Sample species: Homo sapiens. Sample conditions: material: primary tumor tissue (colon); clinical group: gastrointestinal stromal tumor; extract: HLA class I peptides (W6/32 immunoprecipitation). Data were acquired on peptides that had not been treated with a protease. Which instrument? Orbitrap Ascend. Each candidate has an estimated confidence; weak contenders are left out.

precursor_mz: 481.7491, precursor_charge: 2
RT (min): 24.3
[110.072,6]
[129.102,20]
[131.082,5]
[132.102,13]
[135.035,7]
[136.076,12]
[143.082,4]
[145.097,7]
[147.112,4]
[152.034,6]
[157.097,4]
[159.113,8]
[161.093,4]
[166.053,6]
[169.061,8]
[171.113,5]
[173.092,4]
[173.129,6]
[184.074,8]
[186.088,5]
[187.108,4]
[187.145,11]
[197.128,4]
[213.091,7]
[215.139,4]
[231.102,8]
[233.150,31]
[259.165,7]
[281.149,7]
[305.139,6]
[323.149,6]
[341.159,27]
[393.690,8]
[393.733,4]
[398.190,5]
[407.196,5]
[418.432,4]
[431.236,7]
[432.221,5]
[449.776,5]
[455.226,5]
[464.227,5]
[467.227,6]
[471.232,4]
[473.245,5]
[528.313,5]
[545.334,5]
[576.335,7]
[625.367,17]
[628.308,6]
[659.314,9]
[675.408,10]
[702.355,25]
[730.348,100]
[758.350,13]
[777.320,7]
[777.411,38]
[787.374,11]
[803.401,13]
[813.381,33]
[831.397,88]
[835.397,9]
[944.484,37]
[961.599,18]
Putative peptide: GQERTSATL
Certainty: very high, 98%
PTMs: none
Theoretical neutral mass: 961.4829 Da
Mass error: +0.8 ppm
Bonds covered: 5 of 8
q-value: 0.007
Observed mass: 961.484 Da
Order taken from the database: G1-Q2, E3-R4, T5-S6
Ions assigned: 132.10 [y1] | 145.10 [int. AT-CO] | 169.06 [b2-NH3] | 173.09 [int. AT] | 186.09 [b2] | 215.14 [y2-H2O] | 233.15 [y2] | 407.20 [b8-H2O++] | 471.23 [b4] | 659.31 [b6] | 702.36 [a7] | 730.35 [b7] | 777.41 [y7] | 803.40 [a8] | 813.38 [b8-H2O] | 831.40 [b8]